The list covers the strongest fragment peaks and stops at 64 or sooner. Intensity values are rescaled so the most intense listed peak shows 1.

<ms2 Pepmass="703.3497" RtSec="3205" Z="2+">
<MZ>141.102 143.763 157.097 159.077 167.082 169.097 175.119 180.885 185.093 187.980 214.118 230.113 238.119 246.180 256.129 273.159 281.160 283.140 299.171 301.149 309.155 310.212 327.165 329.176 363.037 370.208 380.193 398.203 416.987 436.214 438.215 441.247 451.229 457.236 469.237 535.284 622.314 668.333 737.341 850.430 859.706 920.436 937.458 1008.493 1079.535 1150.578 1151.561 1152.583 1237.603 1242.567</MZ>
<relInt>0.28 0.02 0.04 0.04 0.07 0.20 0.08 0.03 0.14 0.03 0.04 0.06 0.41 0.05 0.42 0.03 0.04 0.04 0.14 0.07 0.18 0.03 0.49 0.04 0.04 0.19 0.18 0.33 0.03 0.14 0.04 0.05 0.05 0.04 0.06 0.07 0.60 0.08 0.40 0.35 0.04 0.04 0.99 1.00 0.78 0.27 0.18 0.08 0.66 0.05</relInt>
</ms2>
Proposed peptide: APSAAASLDSVSSSR
Match probability: 99%
Not ruled out: none
Mods: none
Monoisotopic mass: 1404.6845 Da
Mass error: +0.3 ppm
Explained intensity: 91%
Neutral mass: 1404.685 Da
Fragment ions: y1+ 175.119, y4+ 436.214, y5+ 535.284, y6+ 622.314, y7+ 737.341, y8+ 850.430, y9+ 937.458, y10+ 1008.493, y11+ 1079.535, y12+ 1150.578, y13+ 1237.603, b2+ 169.097, b3+ 256.129, b4+ 327.165, b5+ 398.203, b6+ 469.237, y9-NH3+ 920.436, b3-H2O+ 238.119, b4-H2O+ 309.155, b5-H2O+ 380.193, b6-H2O+ 451.229, a2+ 141.102, a4+ 299.171, a5+ 370.208, a6+ 441.247, int(PS-CO) 157.097, int(SA) 159.077, int(PS-H2O) 167.082, int(PS) 185.093, int(AAA) 214.118, int(SAA) 230.113, int(SAAA) 301.149

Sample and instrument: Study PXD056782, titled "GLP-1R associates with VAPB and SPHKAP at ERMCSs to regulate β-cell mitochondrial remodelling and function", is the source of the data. Material from Rattus norvegicus was analysed. Recorded for this sample: material: beta cell line (insulinoma cells); extract: anti-FLAG co-immunoprecipitate, on-bead tryptic digest. Digestion was done with trypsin. MS instrument: Q Exactive | fragmentation: HCD.